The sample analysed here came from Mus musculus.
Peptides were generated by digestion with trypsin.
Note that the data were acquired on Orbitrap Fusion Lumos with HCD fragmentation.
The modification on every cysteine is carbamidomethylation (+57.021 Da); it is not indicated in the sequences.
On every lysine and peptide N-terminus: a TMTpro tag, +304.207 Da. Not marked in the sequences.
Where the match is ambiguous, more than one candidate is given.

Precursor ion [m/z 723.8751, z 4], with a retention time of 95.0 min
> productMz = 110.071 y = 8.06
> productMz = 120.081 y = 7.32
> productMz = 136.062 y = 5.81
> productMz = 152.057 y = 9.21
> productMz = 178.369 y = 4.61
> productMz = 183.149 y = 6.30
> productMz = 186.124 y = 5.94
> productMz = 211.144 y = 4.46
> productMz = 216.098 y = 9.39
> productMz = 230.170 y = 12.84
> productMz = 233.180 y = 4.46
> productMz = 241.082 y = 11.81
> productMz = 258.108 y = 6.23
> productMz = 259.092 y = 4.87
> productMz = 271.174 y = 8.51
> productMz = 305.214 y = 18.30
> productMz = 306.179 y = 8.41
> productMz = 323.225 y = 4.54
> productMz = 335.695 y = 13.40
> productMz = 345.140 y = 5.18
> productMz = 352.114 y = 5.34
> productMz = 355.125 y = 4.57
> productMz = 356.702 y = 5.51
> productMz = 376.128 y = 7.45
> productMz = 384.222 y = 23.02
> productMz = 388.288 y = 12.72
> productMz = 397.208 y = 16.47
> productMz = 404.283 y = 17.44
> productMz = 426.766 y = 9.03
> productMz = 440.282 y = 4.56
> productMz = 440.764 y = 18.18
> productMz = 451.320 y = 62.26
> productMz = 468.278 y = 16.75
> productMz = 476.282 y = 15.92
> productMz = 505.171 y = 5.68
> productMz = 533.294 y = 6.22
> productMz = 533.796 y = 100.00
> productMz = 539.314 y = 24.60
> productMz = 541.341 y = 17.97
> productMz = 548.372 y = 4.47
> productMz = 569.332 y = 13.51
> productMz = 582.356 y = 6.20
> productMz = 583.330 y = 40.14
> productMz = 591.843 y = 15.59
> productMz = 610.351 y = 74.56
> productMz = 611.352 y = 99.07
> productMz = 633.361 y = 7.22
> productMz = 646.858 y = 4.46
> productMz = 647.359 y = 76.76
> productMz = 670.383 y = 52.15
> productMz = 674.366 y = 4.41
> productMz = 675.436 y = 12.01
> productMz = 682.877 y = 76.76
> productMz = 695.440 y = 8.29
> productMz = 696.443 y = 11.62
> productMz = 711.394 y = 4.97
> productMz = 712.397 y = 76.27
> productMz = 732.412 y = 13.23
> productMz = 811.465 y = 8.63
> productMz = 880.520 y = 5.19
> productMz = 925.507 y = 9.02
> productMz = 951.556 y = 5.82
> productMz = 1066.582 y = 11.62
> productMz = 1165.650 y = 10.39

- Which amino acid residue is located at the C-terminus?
  Residue: lysine (K).

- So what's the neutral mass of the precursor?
  2891.471 Da, found by subtracting 1.00728 from the m/z and multiplying the difference by 4.

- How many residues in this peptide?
  Length: 20 residues.

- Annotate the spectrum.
  y1: 451.320
y2: 611.352
y2²⁺: 306.179
y3: 712.397
y3²⁺: 356.702
y4: 811.465
y5: 925.507
b1: 404.283
b2: 541.341
b2²⁺: 271.174
b3: 670.383
b3²⁺: 335.695
b4²⁺: 384.222
b5: 880.520
b5²⁺: 440.764
b6: 951.556
b6²⁺: 476.282
b7: 1066.582
b7²⁺: 533.796
b8: 1165.650
b8²⁺: 583.330
b9²⁺: 647.359
b10²⁺: 682.877
b11²⁺: 732.412
b10-NH3²⁺: 674.366
internal PL-CO: 183.149
internal PL: 211.144
internal SQ: 216.098
internal QE: 258.108
internal SQE: 345.140
internal CSQ: 376.128
internal PLAD: 397.208
internal CSQE: 505.171
Imm-H: 110.071
whole tag: 305.214

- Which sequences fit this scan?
  VHEPLADVQAVCSQENVTCK
Match probability: 99%

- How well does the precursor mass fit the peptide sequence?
  The computed m/z is 723.8764; the error is therefore -1.9 ppm.

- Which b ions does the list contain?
  b1, b2, b3, b4, b5, b6, b7, b8, b9, b10 and b11.

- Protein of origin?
  Ribonuclease pancreatic (Rnase1, P00683), residues 72 to 91 (other genes whose proteins hold it: 1).